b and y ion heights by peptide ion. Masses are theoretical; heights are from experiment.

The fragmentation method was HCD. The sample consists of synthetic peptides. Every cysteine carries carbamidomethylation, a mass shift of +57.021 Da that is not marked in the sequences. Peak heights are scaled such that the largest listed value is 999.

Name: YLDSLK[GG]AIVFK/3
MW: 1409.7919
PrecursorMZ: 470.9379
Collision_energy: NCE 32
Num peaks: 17
147.11 529 y1
277.15 320 b2
294.18 999 y2
392.18 160 b3
393.25 639 y3
410.26 90 y6²⁺
466.80 150 y7²⁺
479.21 180 b4
506.33 360 y4
510.32 100 y8²⁺
577.37 949 y5
592.30 80 b5
819.51 380 y6
905.47 40 b7
932.59 100 y7
1019.62 90 y8
1134.65 40 y9

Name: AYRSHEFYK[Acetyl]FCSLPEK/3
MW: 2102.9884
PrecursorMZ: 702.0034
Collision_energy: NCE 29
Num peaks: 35
147.11 180 y1
276.16 80 y2
308.15 140 b5²⁺
367.18 20 y6²⁺
372.67 609 b6²⁺
373.21 999 y3
391.21 40 b3
440.72 40 y7²⁺
446.21 609 b7²⁺
486.29 100 y4
525.77 60 y8²⁺
527.74 190 b8²⁺
573.32 160 y5
607.30 50 y9²⁺
612.79 699 b9²⁺
615.30 320 b5
680.83 10 y10²⁺
686.33 260 b10²⁺
733.35 340 y6
744.34 360 b6
745.36 120 y11²⁺
766.34 90 b11²⁺
809.86 130 b12²⁺
857.40 90 y13²⁺
866.40 70 b13²⁺
880.42 629 y7
891.41 210 b7
979.45 50 b15²⁺
1050.53 290 y8
1054.47 220 b8
1213.59 160 y9
1224.58 80 b9
1360.66 60 y10
1371.65 30 b10
1489.70 10 y11

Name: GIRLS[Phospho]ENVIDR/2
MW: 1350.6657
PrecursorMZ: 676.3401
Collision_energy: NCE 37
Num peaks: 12
171.11 80 b2
175.12 999 y1
290.15 80 y2
327.21 180 b3
403.23 80 y3
440.30 30 b4
502.30 40 y4
591.29 40 y9²⁺
616.34 100 y5
745.38 90 y6
850.38 30 b7
1177.56 40 b10

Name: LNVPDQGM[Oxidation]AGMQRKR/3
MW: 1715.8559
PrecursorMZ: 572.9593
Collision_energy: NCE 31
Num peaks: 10
175.12 50 y1
228.13 649 b2
327.20 70 b3
497.26 50 y8²⁺
525.77 40 y9²⁺
589.80 170 y10²⁺
647.31 100 y11²⁺
695.84 999 y12²⁺
745.37 130 y13²⁺
802.39 60 y14²⁺

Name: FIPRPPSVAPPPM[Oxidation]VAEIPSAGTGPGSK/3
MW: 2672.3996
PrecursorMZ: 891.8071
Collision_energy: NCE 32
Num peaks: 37
234.14 10 y2
261.16 50 b2
388.22 100 y4
429.72 80 y10²⁺
445.24 120 y5
483.28 20 b9²⁺
514.31 70 b4
531.81 50 b10²⁺
546.29 50 y6
580.33 60 b11²⁺
603.31 90 y7
628.86 30 b12²⁺
674.35 90 y8
702.38 40 b13²⁺
751.91 40 b14²⁺
757.88 50 y16²⁺
761.38 60 y9
787.43 60 b15²⁺
806.41 230 y17²⁺
851.95 50 b16²⁺
854.93 360 y18²⁺
858.43 969 y10
890.45 10 y19²⁺
894.52 90 b8
908.49 30 b17²⁺
965.56 999 b9
971.52 120 y11
1062.61 70 b10
1100.56 110 y12
1143.60 10 b23²⁺
1159.66 10 b11
1171.60 120 y13
1207.13 30 y25²⁺
1270.66 40 y14
1403.75 20 b13
1514.75 40 y16
1611.80 20 y17

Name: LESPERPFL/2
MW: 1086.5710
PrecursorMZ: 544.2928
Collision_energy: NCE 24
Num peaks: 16
132.10 20 y1
243.13 609 b2
330.17 210 b3
376.22 50 y3
379.71 150 y6²⁺
405.21 10 b7²⁺
423.23 370 y7²⁺
478.75 60 b8²⁺
487.75 10 y8²⁺
532.32 30 y4
661.37 30 y5
712.36 50 b6
758.42 500 y6
845.45 999 y7
956.48 30 b8
974.49 100 y8

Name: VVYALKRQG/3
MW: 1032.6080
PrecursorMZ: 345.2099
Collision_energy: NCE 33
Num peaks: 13
199.14 90 b2
244.65 140 y4²⁺
301.19 160 y5²⁺
336.71 260 y6²⁺
360.20 669 y3
362.21 20 b3
418.24 260 y7²⁺
467.78 30 y8²⁺
488.29 999 y4
601.38 849 y5
672.42 879 y6
674.42 20 b6
835.48 140 y7

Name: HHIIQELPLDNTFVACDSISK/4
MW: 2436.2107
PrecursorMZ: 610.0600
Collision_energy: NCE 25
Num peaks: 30
147.11 30 y1
234.14 40 y2
275.13 40 b2
315.18 200 b5²⁺
347.23 20 y3
355.16 30 y6²⁺
379.70 500 b6²⁺
388.21 70 b3
390.68 130 y7²⁺
434.26 80 y4
436.24 430 b7²⁺
440.22 190 y8²⁺
471.25 90 b12³⁺
484.77 30 b8²⁺
501.29 130 b4
513.75 40 y9²⁺
549.29 130 y5
598.82 90 b10²⁺
629.35 100 b5
655.85 140 b11²⁺
706.37 629 b12²⁺
709.32 290 y6
758.39 529 b6
779.90 130 b13²⁺
780.36 999 y7
783.88 629 y14²⁺
829.44 30 b14²⁺
871.48 430 b7
879.42 749 y8
1026.49 170 y9

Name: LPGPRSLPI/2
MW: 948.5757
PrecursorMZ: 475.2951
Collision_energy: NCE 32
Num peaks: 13
211.14 70 b2
229.15 999 y2
268.17 10 b3
304.68 180 b6²⁺
341.72 10 y6²⁺
361.22 50 b7²⁺
409.75 40 b8²⁺
418.75 969 y8²⁺
608.35 719 b6
682.42 140 y6
721.44 440 b7
739.45 639 y7
836.50 450 y8

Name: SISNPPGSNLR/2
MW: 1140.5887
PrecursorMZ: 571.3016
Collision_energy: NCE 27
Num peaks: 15
175.12 10 y1
201.12 230 b2
288.16 50 b3
322.18 30 y6²⁺
370.71 999 y7²⁺
402.20 50 b4
427.73 40 y8²⁺
471.24 30 y9²⁺
489.28 10 y4
499.25 20 b5
546.30 30 y5
643.35 240 y6
740.40 569 y7
854.45 50 y8
941.48 150 y9

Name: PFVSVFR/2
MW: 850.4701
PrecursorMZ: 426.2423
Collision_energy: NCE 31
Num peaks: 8
175.12 170 y1
245.13 410 b2
322.19 40 y2
344.20 30 b3
421.26 50 y3
508.29 529 y4
607.36 999 y5
754.42 789 y6

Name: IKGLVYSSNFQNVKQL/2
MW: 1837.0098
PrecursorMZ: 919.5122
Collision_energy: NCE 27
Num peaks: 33
132.10 20 y1
242.19 460 b2
260.16 400 y2
299.21 260 b3
388.26 999 y3
412.29 220 b4
487.32 140 y4
511.36 559 b5
555.30 20 b10²⁺
601.37 240 y5
619.33 40 b11²⁺
674.42 340 b6
676.35 160 b12²⁺
725.89 100 b13²⁺
729.43 120 y6
761.46 140 b7
789.94 140 b14²⁺
848.49 80 b8
853.96 420 b15²⁺
862.97 220 y15²⁺
876.49 80 y7
962.53 100 b9
990.54 80 y8
1077.57 160 y9
1109.60 100 b10
1164.60 320 y10
1237.66 160 b11
1327.66 539 y11
1351.70 160 b12
1426.73 240 y12
1450.77 320 b13
1578.86 120 b14
1596.84 260 y14

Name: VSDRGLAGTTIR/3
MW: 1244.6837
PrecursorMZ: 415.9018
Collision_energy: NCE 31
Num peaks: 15
175.12 90 y1
187.11 20 b2
288.20 30 y2
389.25 80 y3
472.79 130 y9²⁺
490.30 40 y4
515.26 20 b5
530.30 130 y10²⁺
547.32 170 y5
573.81 999 y11²⁺
618.36 90 y6
628.34 70 b6
699.38 20 b7
756.40 30 b8
788.46 40 y8

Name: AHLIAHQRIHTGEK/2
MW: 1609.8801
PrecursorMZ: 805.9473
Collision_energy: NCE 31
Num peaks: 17
209.10 839 b2
322.19 999 b3
333.18 200 y3
434.22 280 y4
435.27 240 b4
506.31 330 b5
571.28 190 y5
701.90 220 y12²⁺
732.89 519 b13²⁺
770.43 170 y13²⁺
968.53 190 y8
1040.61 160 b9
1105.59 400 y9
1176.62 529 y10
1177.67 370 b10
1289.71 180 y11
1402.79 220 y12